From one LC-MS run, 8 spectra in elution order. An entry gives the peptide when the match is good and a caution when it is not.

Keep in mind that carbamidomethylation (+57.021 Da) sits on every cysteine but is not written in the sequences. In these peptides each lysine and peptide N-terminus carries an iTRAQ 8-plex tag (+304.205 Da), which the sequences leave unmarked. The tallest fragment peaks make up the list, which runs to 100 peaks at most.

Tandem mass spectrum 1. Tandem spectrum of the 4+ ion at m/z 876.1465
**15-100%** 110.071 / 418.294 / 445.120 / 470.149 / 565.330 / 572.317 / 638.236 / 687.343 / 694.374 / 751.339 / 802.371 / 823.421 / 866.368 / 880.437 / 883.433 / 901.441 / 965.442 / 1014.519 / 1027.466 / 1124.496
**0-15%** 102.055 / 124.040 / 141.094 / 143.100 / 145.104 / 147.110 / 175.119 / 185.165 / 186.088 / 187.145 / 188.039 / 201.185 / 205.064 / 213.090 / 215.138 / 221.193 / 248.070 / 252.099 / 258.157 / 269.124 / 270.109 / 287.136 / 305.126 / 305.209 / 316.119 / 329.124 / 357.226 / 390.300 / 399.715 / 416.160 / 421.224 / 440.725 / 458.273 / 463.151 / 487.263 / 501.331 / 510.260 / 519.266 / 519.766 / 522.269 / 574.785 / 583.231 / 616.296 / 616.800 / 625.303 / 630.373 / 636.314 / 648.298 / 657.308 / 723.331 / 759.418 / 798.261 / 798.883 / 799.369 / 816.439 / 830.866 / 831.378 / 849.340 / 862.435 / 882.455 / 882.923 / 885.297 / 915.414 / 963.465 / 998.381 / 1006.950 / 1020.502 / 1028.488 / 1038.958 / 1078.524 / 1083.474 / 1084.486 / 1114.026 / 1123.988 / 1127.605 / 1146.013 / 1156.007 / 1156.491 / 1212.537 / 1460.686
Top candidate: IM[Dioxidation]EEGMGQTISCPAHGCDILVDDNTVM[Oxidation]R
Est. probability: 55%
Runners-up: IMEEGM[Dioxidation]GQTISCPAHGCDILVDDNTVM[Oxidation]R - 30%; none of these - 15%
Positional isomers that this scan does not fully resolve.
Identified fragments, taking the likeliest candidate:
* 175.119 = y1
* 421.224 = y3
* 522.269 = y4
* 636.314 = y5
* 751.339 = y6
* 866.368 = y7
* 965.442 = y8
* 1078.524 = y9
* 830.866 = y14 2+
* 418.294 = b1
* 1027.466 = b6
* 1084.486 = b7
* 1212.537 = b8
* 1156.007 = b18 2+
* 258.157 = y2-CH4SO
* 305.126 = y2-NH3
* 357.226 = y3-CH4SO
* 458.273 = y4-CH4SO
* 572.317 = y5-CH4SO
* 687.343 = y6-CH4SO
* 802.371 = y7-CH4SO
* 849.340 = y7-NH3
* 901.441 = y8-CH4SO
* 1014.519 = y9-CH4SO
* 1127.605 = y10-CH4SO
* 798.883 = y14-CH4SO 2+
* 390.300 = a1
* 269.124 = internal GQT-H2O
* 287.136 = internal GQT
* 316.119 = internal EEG
* 329.124 = internal CPA
* 416.160 = internal SCPA
* 470.149 = internal HGCD
* 638.236 = internal PAHGCD
* 102.055 = Imm-E
* 110.071 = Imm-H
* 305.209 = intact tag
* 831.378 = y14 2+ isotope
* 1156.491 = b18 2+ isotope

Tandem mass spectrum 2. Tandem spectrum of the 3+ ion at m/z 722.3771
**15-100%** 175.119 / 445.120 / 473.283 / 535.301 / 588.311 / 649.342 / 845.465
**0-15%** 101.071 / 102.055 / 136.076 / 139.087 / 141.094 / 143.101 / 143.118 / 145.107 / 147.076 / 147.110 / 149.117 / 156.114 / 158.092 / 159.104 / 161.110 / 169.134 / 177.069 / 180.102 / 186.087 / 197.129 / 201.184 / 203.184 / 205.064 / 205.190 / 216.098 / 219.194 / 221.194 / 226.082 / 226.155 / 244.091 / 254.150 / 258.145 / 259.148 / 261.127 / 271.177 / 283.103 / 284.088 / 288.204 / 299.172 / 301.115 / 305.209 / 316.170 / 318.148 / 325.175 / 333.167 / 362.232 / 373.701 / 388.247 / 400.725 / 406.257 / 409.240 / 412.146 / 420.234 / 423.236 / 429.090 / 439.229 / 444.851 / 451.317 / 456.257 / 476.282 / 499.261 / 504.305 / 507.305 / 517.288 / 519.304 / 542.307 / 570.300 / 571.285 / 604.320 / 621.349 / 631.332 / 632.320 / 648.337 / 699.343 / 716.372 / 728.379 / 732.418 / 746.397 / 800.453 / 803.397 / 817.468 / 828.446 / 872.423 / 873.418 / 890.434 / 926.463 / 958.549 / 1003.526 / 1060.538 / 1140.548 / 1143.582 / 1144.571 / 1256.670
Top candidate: TENPVIM[Oxidation]GLSSQN[Deamidated]GQLR
Est. probability: 99%
Runners-up: -
Elemental formula: C83[13C]7H153N26[15N]O32S
Precursor mass error: -0.3 ppm
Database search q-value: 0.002
Order not shown by the fragments: G14-Q15
Identified fragments:
* 175.119 = y1
* 288.204 = y2
* 473.283 = y4
* 588.311 = y5
* 716.372 = y6
* 803.397 = y7
* 890.434 = y8
* 1003.526 = y9
* 1060.538 = y10
* 406.257 = b1
* 535.301 = b2
* 649.342 = b3
* 746.397 = b4
* 845.465 = b5
* 958.549 = b6
* 158.092 = y1-NH3
* 271.177 = y2-NH3
* 456.257 = y4-NH3
* 571.285 = y5-NH3
* 699.343 = y6-NH3
* 872.423 = y8-H2O
* 873.418 = y8-NH3
* 1143.582 = y11-CH4SO
* 1256.670 = y12-CH4SO
* 517.288 = b2-H2O
* 631.332 = b3-H2O
* 632.320 = b3-NH3
* 728.379 = b4-H2O
* 828.446 = b5-NH3
* 507.305 = a2
* 621.349 = a3
* 817.468 = a5
* 169.134 = internal PV-CO
* 177.069 = internal M[Oxidation]G-CO
* 186.087 = internal GQ
* 197.129 = internal PV
* 205.064 = internal M[Oxidation]G
* 216.098 = internal SQ
* 226.082 = internal EN-H2O
* 244.091 = internal EN
* 258.145 = internal GLS
* 261.127 = internal IM[Oxidation]
* 299.172 = internal GQL
* 301.115 = internal QN[Deamidated]G
* 318.148 = internal IM[Oxidation]G
* 101.071 = Imm-Q
* 102.055 = Imm-E
* 305.209 = intact tag
* 1144.571 = y11-CH4SO isotope

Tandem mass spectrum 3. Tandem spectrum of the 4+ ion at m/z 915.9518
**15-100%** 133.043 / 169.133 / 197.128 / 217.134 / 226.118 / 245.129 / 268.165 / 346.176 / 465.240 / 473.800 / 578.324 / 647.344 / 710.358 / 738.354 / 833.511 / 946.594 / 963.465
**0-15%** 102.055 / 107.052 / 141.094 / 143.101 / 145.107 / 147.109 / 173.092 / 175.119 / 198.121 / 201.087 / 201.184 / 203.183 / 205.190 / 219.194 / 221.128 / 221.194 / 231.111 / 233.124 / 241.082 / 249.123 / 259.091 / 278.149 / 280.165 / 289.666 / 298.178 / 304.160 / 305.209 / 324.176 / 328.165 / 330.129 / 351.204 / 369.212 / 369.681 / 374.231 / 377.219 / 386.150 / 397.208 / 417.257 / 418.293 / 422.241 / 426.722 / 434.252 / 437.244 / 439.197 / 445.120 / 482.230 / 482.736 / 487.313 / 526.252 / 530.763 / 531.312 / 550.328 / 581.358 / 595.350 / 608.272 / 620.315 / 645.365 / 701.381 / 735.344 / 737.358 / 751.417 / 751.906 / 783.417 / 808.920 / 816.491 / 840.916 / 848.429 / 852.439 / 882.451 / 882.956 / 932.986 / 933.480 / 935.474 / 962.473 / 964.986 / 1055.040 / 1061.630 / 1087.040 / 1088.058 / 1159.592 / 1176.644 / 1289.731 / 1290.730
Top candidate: CLCPQPVAEEPFTFDM[Oxidation]ELDDLPKER
Est. probability: 99%
Runners-up: -
Elemental formula: C146[13C]14H250N38[15N]2O51S3
Precursor mass error: +0.3 ppm
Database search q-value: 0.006
Cleavage: one end was not made by the enzyme
Order not shown by the fragments: P4-Q5, P6-V7, A8-E10, P11-F12, T13-F14, M16-E17, P22-K23
Identified fragments:
* 175.119 = y1
* 304.160 = y2
* 833.511 = y4
* 417.257 = y4 2+
* 946.594 = y5
* 473.800 = y5 2+
* 1061.630 = y6
* 531.312 = y6 2+
* 1176.644 = y7
* 1289.731 = y8
* 645.365 = y8 2+
* 783.417 = y10 2+
* 840.916 = y11 2+
* 964.986 = y13 2+
* 1087.040 = y15 2+
* 465.240 = b1
* 578.324 = b2
* 738.354 = b3
* 963.465 = b5
* 1159.592 = b7
* 816.491 = y4-NH3
* 701.381 = y9-NH3 2+
* 751.417 = y10-CH4SO 2+
* 808.920 = y11-CH4SO 2+
* 932.986 = y13-CH4SO 2+
* 1055.040 = y15-CH4SO 2+
* 437.244 = a1
* 550.328 = a2
* 710.358 = a3
* 935.474 = a5
* 169.133 = internal PV-CO
* 173.092 = internal AE-CO
* 197.128 = internal PV
* 198.121 = internal PQ-CO
* 201.087 = internal AE
* 217.134 = internal PF-CO
* 221.128 = internal FT-CO
* 226.118 = internal PQ
* 231.111 = internal FT-H2O
* 241.082 = internal EE-H2O
* 245.129 = internal PF
* 249.123 = internal FT
* 259.091 = internal EE
* 268.165 = internal PVA
* 328.165 = internal PFT-H2O
* 330.129 = internal AEE
* 346.176 = internal PFT
* 386.150 = internal CPQ
* 397.208 = internal PVAE
* 422.241 = internal PQPV
* 526.252 = internal PVAEE
* 608.272 = internal PFTFD
* 102.055 = Imm-E
* 133.043 = Imm-C(cam)
* 305.209 = intact tag
* 751.906 = y10-CH4SO 2+ isotope
* 933.480 = y13-CH4SO 2+ isotope
* 1290.730 = y8 isotope

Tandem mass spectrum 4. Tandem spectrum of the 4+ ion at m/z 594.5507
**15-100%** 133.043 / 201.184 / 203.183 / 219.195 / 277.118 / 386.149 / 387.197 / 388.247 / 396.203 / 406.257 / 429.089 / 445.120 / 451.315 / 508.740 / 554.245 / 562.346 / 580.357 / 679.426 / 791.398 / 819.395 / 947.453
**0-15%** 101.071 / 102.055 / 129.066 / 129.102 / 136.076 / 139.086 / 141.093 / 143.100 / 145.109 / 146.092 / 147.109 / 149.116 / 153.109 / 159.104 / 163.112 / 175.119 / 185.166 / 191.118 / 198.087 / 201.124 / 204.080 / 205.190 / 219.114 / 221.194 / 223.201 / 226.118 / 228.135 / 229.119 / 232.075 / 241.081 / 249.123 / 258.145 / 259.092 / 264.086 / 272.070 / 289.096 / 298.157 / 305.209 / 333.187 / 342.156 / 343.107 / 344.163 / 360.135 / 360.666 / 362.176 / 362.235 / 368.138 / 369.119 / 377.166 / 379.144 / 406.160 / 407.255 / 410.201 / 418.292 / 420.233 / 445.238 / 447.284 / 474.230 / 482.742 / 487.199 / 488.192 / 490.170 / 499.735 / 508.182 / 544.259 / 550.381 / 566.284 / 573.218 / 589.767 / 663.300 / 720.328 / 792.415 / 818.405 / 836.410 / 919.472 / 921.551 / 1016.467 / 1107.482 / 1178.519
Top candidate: TCD[Dehydrated]GVQCAFEELVEK
Est. probability: 85%
Runners-up: T[Dehydrated]CDGVQCAFEELVEK - 5%
Positional isomers that this scan does not fully resolve.
Elemental formula: C88[13C]14H163N25[15N]2O33S2
Precursor mass error: -0.9 ppm
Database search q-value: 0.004
Order not shown by the fragments: F9-E10, E11-L12
Identified fragments, taking the likeliest candidate:
* 451.315 = y1
* 580.357 = y2
* 679.426 = y3
* 921.551 = y5
* 406.257 = b1
* 566.284 = b2
* 663.300 = b3
* 720.328 = b4
* 819.395 = b5
* 947.453 = b6
* 1107.482 = b7
* 1178.519 = b8
* 562.346 = y2-H2O
* 388.247 = y4-NH3 2+
* 791.398 = a5
* 360.135 = internal QCA
* 379.144 = internal CAF
* 406.160 = internal FEE
* 508.182 = internal CAFE
* 101.071 = Imm-Q
* 102.055 = Imm-E
* 133.043 = Imm-C(cam)
* 305.209 = intact tag
* 407.255 = b1 isotope
* 792.415 = a5 isotope

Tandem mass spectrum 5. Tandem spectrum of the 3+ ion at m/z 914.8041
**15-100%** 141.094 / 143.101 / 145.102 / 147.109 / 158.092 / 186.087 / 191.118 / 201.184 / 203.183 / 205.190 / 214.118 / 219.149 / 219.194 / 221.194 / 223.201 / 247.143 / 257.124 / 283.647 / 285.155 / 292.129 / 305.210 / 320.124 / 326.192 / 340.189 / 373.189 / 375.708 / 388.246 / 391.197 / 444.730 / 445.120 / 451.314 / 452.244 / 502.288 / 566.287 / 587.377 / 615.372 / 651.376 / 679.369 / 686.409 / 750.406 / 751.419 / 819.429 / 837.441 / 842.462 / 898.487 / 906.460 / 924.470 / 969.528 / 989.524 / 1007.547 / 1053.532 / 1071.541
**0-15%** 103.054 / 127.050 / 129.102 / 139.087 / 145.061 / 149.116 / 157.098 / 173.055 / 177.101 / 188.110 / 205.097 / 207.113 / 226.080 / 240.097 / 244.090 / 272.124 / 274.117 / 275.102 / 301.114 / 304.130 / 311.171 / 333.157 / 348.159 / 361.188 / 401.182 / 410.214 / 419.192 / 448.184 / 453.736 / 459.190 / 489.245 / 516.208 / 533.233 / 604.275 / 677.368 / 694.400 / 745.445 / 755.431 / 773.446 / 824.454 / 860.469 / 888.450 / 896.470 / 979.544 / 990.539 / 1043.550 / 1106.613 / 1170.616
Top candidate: M[Oxidation]NLASSFVN[Deamidated]GFVNAAFGQDK
Est. probability: 75%
Runners-up: M[Oxidation]NLASSFVNGFVN[Deamidated]AAFGQDK - 15%
Identified fragments, taking the likeliest candidate:
* 451.314 = y1
* 694.400 = y3
* 751.419 = y4
* 898.487 = y5
* 969.528 = y6
* 452.244 = b1
* 566.287 = b2
* 679.369 = b3
* 750.406 = b4
* 837.441 = b5
* 924.470 = b6
* 1071.541 = b7
* 1170.616 = b8
* 677.368 = y3-NH3
* 502.288 = b2-CH4SO
* 615.372 = b3-CH4SO
* 686.409 = b4-CH4SO
* 773.446 = b5-CH4SO
* 819.429 = b5-H2O
* 860.469 = b6-CH4SO
* 906.460 = b6-H2O
* 1007.547 = b7-CH4SO
* 1053.532 = b7-H2O
* 1106.613 = b8-CH4SO
* 651.376 = a3
* 896.470 = a6
* 1043.550 = a7
* 257.124 = internal NAA
* 272.124 = internal VN[Deamidated]G
* 285.155 = internal VNA
* 301.114 = internal GQD
* 320.124 = internal N[Deamidated]GF
* 333.157 = internal FGQ
* 361.188 = internal FVN
* 419.192 = internal FVN[Deamidated]G
* 448.184 = internal FGQD
* 305.210 = intact tag

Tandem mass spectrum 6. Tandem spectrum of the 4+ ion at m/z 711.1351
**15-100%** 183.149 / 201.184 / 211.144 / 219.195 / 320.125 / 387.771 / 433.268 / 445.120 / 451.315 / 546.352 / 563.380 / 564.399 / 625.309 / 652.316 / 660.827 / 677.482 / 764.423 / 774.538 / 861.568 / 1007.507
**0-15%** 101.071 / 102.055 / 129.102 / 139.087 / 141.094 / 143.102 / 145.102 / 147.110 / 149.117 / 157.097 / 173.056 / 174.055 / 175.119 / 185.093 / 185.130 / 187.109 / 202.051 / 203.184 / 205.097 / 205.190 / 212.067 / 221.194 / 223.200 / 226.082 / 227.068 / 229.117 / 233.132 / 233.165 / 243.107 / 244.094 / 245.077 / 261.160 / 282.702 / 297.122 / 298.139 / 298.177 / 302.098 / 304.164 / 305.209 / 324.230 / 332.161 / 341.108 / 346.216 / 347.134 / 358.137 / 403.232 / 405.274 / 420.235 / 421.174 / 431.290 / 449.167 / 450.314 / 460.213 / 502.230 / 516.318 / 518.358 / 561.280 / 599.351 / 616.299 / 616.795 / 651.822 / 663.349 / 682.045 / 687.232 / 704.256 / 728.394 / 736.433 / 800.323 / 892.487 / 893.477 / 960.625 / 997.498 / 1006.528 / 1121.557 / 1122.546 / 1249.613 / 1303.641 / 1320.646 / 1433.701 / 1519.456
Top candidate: QIW[Dioxidation]QDNQALFGDEVSPLLK
Est. probability: 90%
Runners-up: -
Elemental formula: C114[13C]14H201N31[15N]2O39
Precursor mass error: -2.0 ppm
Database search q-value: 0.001
Order not shown by the fragments: F10-E13
Identified fragments:
* 451.315 = y1
* 564.399 = y2
* 282.702 = y2 2+
* 677.482 = y3
* 774.538 = y4
* 387.771 = y4 2+
* 861.568 = y5
* 431.290 = y5 2+
* 960.625 = y6
* 433.268 = b1
* 546.352 = b2
* 764.423 = b3
* 892.487 = b4
* 1007.507 = b5
* 1121.557 = b6
* 1249.613 = b7
* 1320.646 = b8
* 1433.701 = b9
* 405.274 = a1
* 518.358 = a2
* 736.433 = a3
* 157.097 = internal SP-CO
* 173.056 = internal GD
* 183.149 = internal PL-CO
* 185.093 = internal SP
* 185.130 = internal AL
* 187.109 = internal VS
* 205.097 = internal FG
* 211.144 = internal PL
* 227.068 = internal DE-H2O
* 229.117 = internal EV
* 233.165 = internal LF-CO
* 243.107 = internal NQ
* 244.094 = internal QD
* 245.077 = internal DE
* 261.160 = internal LF
* 298.177 = internal SPL
* 302.098 = internal GDE
* 304.164 = internal IW[Dioxidation]-CO
* 320.125 = internal FGD
* 324.230 = internal PLL
* 332.161 = internal IW[Dioxidation]
* 347.134 = internal W[Dioxidation]Q
* 358.137 = internal QDN
* 449.167 = internal FGDE
* 460.213 = internal IW[Dioxidation]Q
* 101.071 = Imm-Q
* 102.055 = Imm-E
* 305.209 = intact tag
* 893.477 = b4 isotope
* 1122.546 = b6 isotope

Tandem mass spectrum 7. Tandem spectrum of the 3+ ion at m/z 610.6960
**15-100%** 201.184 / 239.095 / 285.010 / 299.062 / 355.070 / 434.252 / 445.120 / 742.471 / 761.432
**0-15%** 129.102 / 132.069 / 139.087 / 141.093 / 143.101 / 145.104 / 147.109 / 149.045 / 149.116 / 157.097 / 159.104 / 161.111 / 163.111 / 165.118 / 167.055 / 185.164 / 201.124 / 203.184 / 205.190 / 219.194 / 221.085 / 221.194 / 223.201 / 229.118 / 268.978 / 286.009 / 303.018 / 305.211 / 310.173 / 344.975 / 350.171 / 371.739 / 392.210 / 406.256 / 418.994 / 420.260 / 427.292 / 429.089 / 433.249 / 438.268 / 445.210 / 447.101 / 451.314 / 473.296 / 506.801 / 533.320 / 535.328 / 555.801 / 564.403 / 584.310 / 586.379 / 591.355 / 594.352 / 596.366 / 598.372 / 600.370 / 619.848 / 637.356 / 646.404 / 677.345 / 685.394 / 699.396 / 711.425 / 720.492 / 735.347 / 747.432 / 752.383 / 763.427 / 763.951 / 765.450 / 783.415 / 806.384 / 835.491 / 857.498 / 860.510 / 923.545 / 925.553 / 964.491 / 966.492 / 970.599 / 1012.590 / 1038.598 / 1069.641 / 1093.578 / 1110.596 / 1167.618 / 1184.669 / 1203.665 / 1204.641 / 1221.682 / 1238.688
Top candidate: EVLDVLDGVLK plus a sodium ion in place of a proton (+21.982 Da), site not determined
Est. probability: 90%
Runners-up: -
Identified fragments:
* 451.314 = y1
* 564.403 = y2
* 720.492 = y4
* 857.498 = y5
* 970.599 = y6
* 1069.641 = y7
* 535.328 = y7 2+
* 1184.669 = y8
* 434.252 = b1
* 533.320 = b2
* 646.404 = b3
* 761.432 = b4
* 860.510 = b5
* 1110.596 = b7
* 1167.618 = b8
* 406.256 = a1
* 305.211 = intact tag

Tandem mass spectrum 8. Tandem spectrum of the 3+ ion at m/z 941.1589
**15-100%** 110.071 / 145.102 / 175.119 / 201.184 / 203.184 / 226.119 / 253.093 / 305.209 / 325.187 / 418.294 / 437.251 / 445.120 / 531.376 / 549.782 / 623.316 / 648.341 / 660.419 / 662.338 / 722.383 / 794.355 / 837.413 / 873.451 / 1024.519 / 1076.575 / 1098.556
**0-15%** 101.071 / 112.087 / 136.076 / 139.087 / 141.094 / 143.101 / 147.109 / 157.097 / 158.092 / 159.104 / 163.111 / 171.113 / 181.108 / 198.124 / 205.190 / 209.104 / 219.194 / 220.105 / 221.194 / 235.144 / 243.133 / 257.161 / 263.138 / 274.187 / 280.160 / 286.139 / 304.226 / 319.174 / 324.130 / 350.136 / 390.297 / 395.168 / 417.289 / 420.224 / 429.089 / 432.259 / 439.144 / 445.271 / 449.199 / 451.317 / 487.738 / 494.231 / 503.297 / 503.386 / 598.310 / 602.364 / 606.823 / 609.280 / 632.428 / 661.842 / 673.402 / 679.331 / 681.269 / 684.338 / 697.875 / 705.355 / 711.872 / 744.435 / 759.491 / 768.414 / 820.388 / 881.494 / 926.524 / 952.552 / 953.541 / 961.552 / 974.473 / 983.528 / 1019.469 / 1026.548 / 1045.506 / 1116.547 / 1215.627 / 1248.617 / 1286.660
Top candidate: no reliable match

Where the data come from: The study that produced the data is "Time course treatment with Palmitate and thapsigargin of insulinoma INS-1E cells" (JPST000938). Species: Rattus rattus. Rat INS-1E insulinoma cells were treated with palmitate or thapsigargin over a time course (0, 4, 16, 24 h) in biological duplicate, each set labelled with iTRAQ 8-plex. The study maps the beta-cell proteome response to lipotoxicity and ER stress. Recorded for this sample: material: INS-1E insulinoma cells; strain: INS-1E. Proteins were proteolysed with trypsin. Instrument: LTQ Orbitrap Velos (fragmentation by HCD).